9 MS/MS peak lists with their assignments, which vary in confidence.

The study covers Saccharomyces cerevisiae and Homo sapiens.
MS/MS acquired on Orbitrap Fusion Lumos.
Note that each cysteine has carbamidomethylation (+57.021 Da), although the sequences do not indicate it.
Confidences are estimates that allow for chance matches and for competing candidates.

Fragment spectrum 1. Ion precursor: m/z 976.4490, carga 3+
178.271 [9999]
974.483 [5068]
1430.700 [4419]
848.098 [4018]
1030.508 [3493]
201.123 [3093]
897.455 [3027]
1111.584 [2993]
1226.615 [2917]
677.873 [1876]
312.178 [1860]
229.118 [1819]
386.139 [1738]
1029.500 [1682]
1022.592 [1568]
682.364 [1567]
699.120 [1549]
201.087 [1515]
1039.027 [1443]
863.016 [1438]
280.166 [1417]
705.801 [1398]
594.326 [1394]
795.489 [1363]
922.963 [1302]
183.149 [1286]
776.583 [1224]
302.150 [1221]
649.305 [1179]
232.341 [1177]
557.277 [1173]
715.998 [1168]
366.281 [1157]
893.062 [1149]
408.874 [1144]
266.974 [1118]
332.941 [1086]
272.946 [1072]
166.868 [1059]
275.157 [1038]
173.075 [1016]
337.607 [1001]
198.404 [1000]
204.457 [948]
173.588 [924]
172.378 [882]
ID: unknown

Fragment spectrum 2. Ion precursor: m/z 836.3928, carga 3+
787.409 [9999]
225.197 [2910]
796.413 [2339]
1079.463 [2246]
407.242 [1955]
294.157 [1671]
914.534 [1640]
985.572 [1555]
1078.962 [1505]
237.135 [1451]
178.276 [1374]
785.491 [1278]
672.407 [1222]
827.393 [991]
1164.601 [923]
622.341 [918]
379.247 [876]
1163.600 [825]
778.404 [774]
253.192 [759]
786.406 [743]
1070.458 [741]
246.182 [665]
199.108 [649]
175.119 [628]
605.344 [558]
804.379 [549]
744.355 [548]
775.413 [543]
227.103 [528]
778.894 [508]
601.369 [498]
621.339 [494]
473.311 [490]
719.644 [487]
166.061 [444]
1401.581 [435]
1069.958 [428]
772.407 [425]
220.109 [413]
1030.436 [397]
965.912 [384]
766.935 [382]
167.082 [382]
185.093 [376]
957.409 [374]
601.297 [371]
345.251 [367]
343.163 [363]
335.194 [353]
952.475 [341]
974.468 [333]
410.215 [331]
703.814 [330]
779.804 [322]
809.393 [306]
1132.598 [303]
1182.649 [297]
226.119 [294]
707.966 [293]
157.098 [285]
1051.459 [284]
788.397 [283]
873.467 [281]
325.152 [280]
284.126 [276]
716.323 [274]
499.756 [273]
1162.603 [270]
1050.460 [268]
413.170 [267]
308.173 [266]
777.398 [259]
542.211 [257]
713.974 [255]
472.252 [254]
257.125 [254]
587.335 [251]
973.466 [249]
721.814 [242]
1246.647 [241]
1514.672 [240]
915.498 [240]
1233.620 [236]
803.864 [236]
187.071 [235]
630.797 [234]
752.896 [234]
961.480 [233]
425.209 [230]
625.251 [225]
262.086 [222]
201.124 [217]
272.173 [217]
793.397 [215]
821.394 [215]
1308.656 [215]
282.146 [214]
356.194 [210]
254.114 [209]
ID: VHGLPTTS[+79.9663]PSGM[+15.9949]NM[+15.9949]AELAQQVVK (medium); else VHGLPTTSPS[+79.9663]GM[+15.9949]NM[+15.9949]AELAQQVVK (very low); else VHGLPTT[+79.9663]SPSGM[+15.9949]NM[+15.9949]AELAQQVVK (very low)
The doubt is over which residue is modified.
Fragment matches for the leading candidate: 237.135 b2; 246.182 y2; 294.157 b3; 308.173 internal HGL; 345.251 y3; 356.194 internal QQV; 379.247 a4; 407.242 b4; 473.311 y4; 587.335 b6-H2O; 601.369 y5; 605.344 b6; 672.407 y6; 775.413 b8-H3PO4; 785.491 y7; 809.393 y15-NH3(2+); 914.534 y8; 985.572 y9; 1132.598 y10; 1182.649 y11-CH4SO; 1246.647 y11

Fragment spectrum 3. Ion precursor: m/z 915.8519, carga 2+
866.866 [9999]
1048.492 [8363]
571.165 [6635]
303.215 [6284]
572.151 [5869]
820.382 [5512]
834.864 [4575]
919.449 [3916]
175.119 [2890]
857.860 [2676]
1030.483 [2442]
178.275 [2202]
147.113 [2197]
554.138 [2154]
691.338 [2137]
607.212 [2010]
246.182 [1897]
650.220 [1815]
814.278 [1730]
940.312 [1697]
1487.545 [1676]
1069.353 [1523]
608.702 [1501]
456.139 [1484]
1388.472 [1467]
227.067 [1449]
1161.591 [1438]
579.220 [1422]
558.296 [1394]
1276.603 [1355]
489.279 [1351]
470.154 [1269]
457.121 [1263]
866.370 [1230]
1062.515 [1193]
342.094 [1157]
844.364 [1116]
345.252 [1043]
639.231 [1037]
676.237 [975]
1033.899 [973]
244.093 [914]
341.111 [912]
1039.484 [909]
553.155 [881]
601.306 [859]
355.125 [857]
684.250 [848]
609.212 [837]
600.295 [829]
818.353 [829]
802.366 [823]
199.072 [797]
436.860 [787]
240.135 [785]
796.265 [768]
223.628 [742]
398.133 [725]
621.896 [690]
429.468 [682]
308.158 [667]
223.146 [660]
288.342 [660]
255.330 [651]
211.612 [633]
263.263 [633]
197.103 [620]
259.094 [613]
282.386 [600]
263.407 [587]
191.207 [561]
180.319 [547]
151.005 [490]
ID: [+42.0106]-S[+79.9663]DQDHSMDEM[+15.9949]TAVVK (fairly high)
Chemical formula: C69H112N19O33PS2
Theoretical neutral mass: 1829.6849 Da
Fragment matches: 147.113 y1; 227.067 b2-H3PO4; 246.182 y2; 345.252 y3; 355.125 b3-H3PO4; 470.154 b4-H3PO4; 607.212 b5-H3PO4; 608.702 b10-H3PO4(2+); 609.212 b10-H3PO4(2+) iso1; 802.366 y14-H2O(2+); 866.866 parent-H3PO4(2+); 940.312 b8-H3PO4; 1039.484 y9; 1062.515 y10-CH4SO; 1069.353 b9-H3PO4; 1388.472 b12-H3PO4; 1487.545 b13-H3PO4

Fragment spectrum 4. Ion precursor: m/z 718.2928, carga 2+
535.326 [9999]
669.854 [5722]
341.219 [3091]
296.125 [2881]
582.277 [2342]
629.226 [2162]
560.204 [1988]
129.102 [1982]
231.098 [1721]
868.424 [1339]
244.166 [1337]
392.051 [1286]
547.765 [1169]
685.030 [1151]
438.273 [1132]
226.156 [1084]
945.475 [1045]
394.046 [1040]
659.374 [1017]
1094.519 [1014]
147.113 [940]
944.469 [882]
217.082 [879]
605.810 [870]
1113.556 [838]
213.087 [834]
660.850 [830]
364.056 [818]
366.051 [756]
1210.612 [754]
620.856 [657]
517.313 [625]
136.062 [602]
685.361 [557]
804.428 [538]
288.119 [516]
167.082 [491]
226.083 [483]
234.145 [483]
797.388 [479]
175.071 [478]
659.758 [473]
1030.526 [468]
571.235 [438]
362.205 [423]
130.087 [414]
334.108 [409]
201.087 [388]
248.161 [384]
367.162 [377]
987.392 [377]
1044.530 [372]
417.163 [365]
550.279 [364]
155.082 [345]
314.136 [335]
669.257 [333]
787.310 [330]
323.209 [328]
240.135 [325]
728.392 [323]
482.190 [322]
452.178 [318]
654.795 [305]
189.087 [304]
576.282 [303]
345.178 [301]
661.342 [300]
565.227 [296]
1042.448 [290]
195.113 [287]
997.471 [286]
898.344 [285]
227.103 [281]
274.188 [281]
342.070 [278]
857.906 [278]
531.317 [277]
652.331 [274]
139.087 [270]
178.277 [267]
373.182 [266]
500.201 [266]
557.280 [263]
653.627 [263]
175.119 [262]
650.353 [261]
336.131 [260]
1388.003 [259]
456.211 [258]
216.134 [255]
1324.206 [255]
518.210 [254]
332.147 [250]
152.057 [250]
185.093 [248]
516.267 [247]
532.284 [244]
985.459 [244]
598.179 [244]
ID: SSS[+79.9663]PEAM[+15.9949]DPPPPK (high)
Chemical formula: C57H91N14O25PS
Theoretical neutral mass: 1434.5738 Da
Fragment matches: 129.102 y1-H2O; 130.087 y1-NH3; 147.113 y1; 175.071 b2; 226.156 y2-H2O; 244.166 y2; 323.209 y3-H2O; 334.108 internal AM[+15.9949]D; 341.219 y3; 342.070 b3; 438.273 y4; 535.326 y5; 547.765 y10(2+); 560.204 internal PEAM[+15.9949]D; 582.277 y11-H3PO4(2+); 650.353 y6; 797.388 y7; 804.428 y8-CH4SO; 868.424 y8; 997.471 y9; 1030.526 y10-CH4SO; 1094.519 y10

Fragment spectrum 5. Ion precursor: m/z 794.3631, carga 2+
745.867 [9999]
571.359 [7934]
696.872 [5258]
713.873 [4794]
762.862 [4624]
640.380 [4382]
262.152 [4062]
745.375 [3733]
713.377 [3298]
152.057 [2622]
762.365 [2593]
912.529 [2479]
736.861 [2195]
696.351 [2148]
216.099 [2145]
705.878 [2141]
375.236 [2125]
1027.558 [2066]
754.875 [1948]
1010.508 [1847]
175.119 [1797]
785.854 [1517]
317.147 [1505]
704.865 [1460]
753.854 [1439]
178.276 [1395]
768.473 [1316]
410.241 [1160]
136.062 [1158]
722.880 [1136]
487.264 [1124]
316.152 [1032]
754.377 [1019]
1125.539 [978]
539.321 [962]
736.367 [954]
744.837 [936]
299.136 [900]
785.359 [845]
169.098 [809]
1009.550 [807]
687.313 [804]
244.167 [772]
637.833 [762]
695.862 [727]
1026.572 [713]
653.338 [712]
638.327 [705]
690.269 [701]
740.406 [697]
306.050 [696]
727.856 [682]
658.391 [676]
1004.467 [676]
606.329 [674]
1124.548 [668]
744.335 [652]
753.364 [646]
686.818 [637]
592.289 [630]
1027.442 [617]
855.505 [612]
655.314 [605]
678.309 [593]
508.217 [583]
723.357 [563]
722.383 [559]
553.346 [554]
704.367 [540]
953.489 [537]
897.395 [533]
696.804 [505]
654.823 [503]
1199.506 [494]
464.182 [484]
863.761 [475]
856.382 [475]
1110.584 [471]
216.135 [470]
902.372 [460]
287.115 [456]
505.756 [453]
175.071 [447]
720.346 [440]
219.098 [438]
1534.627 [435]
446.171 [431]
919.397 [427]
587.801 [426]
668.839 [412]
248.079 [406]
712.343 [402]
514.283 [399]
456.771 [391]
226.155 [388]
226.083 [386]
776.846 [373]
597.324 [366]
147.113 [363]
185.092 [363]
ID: TNTM[+15.9949]NGSKS[+79.9663]PVISR (high)
Chemical formula: C60H107N20O26PS
Theoretical neutral mass: 1586.7124 Da
Fragment matches: 175.119 y1; 216.099 b2; 262.152 y2; 299.136 b3-H2O; 317.147 b3; 375.236 y3; 446.171 b4-H2O; 456.771 y9-H3PO4(2+); 464.182 b4; 505.756 y9(2+); 553.346 y5-H2O; 571.359 y5; 637.833 y12-H3PO4(2+); 638.327 y12-H3PO4(2+) iso1; 640.380 y6-H3PO4; 654.823 y12-CH4SO(2+); 655.314 y12-CH4SO(2+) iso1; 678.309 y12-NH3(2+); 686.818 y12(2+); 687.313 y12(2+) iso1; 720.346 y6-H2O; 745.375 parent-H3PO4(2+); 762.365 parent-CH4SO(2+); 762.862 parent-CH4SO(2+) iso1; 768.473 y7-H3PO4; 785.359 parent-H2O(2+); 785.854 parent-NH3(2+); 855.505 y8-H3PO4; 912.529 y9-H3PO4; 919.397 b9-H3PO4; 953.489 y8; 1010.508 y9; 1026.572 y10-H3PO4; 1124.548 y10

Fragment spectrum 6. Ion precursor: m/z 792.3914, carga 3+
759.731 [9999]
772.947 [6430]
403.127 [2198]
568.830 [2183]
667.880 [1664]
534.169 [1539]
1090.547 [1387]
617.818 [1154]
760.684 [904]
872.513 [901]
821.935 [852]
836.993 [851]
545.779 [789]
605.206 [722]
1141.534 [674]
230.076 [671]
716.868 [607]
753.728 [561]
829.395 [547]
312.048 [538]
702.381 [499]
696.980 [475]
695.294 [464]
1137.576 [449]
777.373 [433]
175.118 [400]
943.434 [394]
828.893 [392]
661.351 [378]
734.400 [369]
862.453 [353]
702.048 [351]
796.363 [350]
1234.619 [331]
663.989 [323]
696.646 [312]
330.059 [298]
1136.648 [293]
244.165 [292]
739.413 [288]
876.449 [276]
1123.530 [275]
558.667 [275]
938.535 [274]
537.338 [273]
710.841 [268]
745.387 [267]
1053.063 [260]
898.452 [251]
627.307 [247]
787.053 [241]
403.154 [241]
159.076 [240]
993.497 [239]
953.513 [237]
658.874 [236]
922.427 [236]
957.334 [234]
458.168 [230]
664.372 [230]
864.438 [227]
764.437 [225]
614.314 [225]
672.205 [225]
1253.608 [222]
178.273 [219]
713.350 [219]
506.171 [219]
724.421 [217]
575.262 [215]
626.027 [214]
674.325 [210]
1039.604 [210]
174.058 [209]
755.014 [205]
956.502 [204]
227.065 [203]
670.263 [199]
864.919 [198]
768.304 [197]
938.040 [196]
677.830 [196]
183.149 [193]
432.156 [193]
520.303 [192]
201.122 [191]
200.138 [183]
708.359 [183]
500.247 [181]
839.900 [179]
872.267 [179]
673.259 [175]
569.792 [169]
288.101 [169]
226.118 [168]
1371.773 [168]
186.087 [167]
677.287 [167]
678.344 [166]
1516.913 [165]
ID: [+42.0106]-MNDMAKPLPTPPTAEIRKS[+79.9663]R (medium); else [+42.0106]-MNDMAKPLPTPPT[+79.9663]AEIRKSR (very low)
The doubt is over which residue is modified.
Fragment matches for the leading candidate: 174.058 b1; 175.118 y1; 200.138 internal AK; 230.076 internal ND; 288.101 b2; 403.127 b3; 432.156 internal NDMA; 506.171 a4; 520.303 y9-H3PO4(2+); 534.169 b4; 568.830 y10-H3PO4(2+); 605.206 b5; 617.818 y10(2+); 667.880 y12-H3PO4(2+); 708.359 y12-NH3(2+); 716.868 y12(2+); 724.421 y13-H3PO4(2+); 759.731 parent-H3PO4(3+); 772.947 y14-H3PO4(2+); 821.935 y14(2+); 836.993 y15-H3PO4(2+); 872.513 y16-H3PO4(2+); 938.040 y17-H3PO4(2+); 938.535 y17-H3PO4(2+) iso1; 943.434 b8; 1039.604 y9-H3PO4; 1123.530 b10-H2O; 1136.648 y10-H3PO4; 1137.576 y9; 1141.534 b10; 1234.619 y10

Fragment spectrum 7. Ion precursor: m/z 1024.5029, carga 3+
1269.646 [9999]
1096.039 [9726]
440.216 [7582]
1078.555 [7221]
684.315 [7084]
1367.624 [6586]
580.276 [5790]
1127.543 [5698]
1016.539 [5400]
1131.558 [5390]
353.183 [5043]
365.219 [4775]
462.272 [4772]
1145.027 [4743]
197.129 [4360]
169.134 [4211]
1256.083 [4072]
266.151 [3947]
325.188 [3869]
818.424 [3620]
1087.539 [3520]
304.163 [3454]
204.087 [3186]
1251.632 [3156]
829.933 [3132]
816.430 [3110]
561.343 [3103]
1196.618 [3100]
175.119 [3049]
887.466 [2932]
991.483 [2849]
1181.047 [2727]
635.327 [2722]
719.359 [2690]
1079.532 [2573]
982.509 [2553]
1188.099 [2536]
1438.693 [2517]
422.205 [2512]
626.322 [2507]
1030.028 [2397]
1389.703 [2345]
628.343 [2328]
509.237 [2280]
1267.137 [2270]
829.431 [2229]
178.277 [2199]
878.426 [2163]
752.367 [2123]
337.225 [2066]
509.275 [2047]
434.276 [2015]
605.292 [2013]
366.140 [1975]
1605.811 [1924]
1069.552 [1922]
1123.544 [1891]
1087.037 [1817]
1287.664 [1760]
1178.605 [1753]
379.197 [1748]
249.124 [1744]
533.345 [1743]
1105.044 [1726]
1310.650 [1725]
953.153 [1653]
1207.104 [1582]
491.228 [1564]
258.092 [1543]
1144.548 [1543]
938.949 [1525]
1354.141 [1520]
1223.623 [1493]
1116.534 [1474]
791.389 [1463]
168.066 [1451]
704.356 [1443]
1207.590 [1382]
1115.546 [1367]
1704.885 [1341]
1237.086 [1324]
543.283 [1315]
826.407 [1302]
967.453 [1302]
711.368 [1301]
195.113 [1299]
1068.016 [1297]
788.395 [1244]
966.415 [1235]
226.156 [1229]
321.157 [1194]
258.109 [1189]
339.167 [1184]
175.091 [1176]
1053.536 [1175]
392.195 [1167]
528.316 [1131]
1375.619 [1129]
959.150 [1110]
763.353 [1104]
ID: VPPAPVPCPPPSPGPSAVPSS[+79.9663]PKSVATEER (fairly high); else VPPAPVPCPPPSPGPSAVPS[+79.9663]SPKSVATEER (very low)
The doubt is over which residue is modified.
Chemical formula: C132H212N35O45PS
Theoretical neutral mass: 3070.4835 Da
Fragment matches for the leading candidate: 169.134 a2; 175.119 y1; 197.129 b2; 266.151 internal PPA; 304.163 y2; 337.225 a4; 339.167 internal PSPG; 365.219 b4; 379.197 internal PPPS; 434.276 a5; 462.272 b5; 509.275 internal PGPSAV; 533.345 a6; 543.283 y10-H3PO4(2+); 561.343 b6; 605.292 y5; 635.327 y12-H3PO4(2+); 684.315 y12(2+); 704.356 y6; 791.389 y7; 818.424 b8; 991.483 y29(3+); 1016.539 y9; 1030.028 y21-H3PO4(2+); 1078.555 y22-H3PO4(2+); 1127.543 y22(2+); 1178.605 b12-H2O; 1196.618 b12; 1207.104 y24-H3PO4(2+); 1207.590 y24-H3PO4(2+) iso1; 1256.083 y24(2+); 1354.141 y26(2+); 1367.624 y12; 1605.811 b17; 1704.885 b18

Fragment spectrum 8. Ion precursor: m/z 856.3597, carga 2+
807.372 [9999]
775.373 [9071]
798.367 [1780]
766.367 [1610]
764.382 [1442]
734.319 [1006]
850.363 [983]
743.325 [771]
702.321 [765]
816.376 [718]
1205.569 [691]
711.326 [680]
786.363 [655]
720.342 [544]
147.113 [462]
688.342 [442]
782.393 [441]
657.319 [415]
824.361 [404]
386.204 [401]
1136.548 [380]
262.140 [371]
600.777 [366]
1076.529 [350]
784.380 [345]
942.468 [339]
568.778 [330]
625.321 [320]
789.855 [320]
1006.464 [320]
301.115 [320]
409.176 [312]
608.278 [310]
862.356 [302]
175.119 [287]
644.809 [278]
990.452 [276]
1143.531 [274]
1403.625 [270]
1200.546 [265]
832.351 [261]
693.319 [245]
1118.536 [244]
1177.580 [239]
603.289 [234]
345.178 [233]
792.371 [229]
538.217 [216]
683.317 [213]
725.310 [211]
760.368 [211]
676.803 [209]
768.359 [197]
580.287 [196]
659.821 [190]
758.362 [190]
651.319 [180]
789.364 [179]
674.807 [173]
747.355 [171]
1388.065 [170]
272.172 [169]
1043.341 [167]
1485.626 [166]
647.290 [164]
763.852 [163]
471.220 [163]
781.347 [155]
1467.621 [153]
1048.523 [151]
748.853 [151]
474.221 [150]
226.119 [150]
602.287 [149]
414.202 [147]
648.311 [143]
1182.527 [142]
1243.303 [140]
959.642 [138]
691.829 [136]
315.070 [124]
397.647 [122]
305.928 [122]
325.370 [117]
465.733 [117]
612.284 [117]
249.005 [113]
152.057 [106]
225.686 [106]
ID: SSGS[+79.9663]LGHRPSQEM[+15.9949]DK (high)
Chemical formula: C64H107N22O29PS
Theoretical neutral mass: 1710.7033 Da
Fragment matches: 147.113 y1; 262.140 y2; 301.115 b4-H3PO4; 345.178 y3-CH4SO; 409.176 y3; 414.202 b5-H3PO4; 471.220 b6-H3PO4; 474.221 y4-CH4SO; 538.217 y4; 568.778 y10-CH4SO(2+); 600.777 y10(2+); 602.287 y5-CH4SO; 603.289 b12-H3PO4(2+); 608.278 b7-H3PO4; 625.321 y11-CH4SO(2+); 648.311 y11-H2O(2+); 657.319 y11(2+); 676.803 b13-H3PO4(2+); 691.829 y12-H3PO4(2+); 720.342 y13-H3PO4(2+); 734.319 b14-H3PO4(2+); 763.852 y14-H3PO4(2+); 764.382 b8-H3PO4; 786.363 y7-CH4SO; 807.372 parent-H3PO4(2+); 824.361 parent-CH4SO(2+); 832.351 y7-H2O; 850.363 y7; 862.356 b8; 942.468 y8-CH4SO; 1006.464 y8; 1076.529 b11-H3PO4; 1136.548 y10-CH4SO; 1143.531 y9; 1182.527 y10-H2O; 1200.546 y10; 1205.569 b12-H3PO4; 1467.621 b14-H3PO4

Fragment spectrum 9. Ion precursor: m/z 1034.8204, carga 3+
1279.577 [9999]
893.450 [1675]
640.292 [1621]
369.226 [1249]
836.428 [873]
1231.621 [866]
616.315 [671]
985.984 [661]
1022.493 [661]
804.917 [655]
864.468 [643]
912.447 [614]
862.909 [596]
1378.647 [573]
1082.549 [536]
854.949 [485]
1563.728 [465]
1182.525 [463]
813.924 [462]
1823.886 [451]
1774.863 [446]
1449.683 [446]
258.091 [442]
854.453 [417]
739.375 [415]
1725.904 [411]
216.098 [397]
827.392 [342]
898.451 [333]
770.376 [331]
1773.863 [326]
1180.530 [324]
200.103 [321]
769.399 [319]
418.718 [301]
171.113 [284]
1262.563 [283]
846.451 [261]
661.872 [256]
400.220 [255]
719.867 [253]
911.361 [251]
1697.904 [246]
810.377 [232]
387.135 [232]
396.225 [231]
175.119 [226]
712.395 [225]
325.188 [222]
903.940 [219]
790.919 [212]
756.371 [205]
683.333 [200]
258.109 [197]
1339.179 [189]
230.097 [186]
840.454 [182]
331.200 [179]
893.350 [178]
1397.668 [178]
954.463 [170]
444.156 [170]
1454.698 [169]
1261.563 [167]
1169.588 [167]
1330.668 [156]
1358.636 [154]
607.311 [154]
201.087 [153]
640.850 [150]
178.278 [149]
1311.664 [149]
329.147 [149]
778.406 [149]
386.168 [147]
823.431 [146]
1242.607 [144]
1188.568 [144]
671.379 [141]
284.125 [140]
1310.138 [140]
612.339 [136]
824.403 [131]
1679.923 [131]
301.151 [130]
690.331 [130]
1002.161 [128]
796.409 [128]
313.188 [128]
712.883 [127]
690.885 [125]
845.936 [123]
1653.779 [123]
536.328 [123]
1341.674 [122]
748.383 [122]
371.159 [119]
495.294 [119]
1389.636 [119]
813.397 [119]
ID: GAAEGPPKRPGGSS[+79.9663]PLNAVPCEGPPGSEPPR (fairly high); else GAAEGPPKRPGGS[+79.9663]SPLNAVPCEGPPGSEPPR (very low)
The doubt is over which residue is modified.
Chemical formula: C128H205N40O46PS
Theoretical neutral mass: 3101.4390 Da
Fragment matches for the leading candidate: 171.113 internal AV; 175.119 y1; 200.103 b3; 201.087 internal AE; 230.097 internal PC-CO; 258.091 internal PC; 258.109 internal AEG; 284.125 internal EGP; 301.151 a4; 325.188 internal PLN; 329.147 b4; 369.226 y3; 371.159 internal PGSE; 386.168 b5; 387.135 internal PCE; 396.225 internal PLNA; 418.718 y8(2+); 444.156 internal PCEG; 495.294 internal PLNAV; 536.328 internal PKRPG; 616.315 b14-H3PO4(2+); 640.292 y12(2+); 739.375 y7; 770.376 b16(2+); 778.406 b17-H3PO4(2+); 813.924 b18-H3PO4(2+); 827.392 b17(2+); 836.428 y8; 862.909 b18(2+); 864.468 b9; 893.450 y9; 903.940 b19-NH3(2+); 912.447 b19(2+); 1002.161 parent-H3PO4(3+); 1022.493 y10; 1182.525 y11; 1231.621 b14-H3PO4; 1261.563 y12-H2O; 1279.577 y12; 1378.647 y13; 1449.683 y14; 1563.728 y15; 1653.779 b17; 1725.904 b19-H3PO4; 1773.863 y17; 1774.863 y17 iso1; 1823.886 b19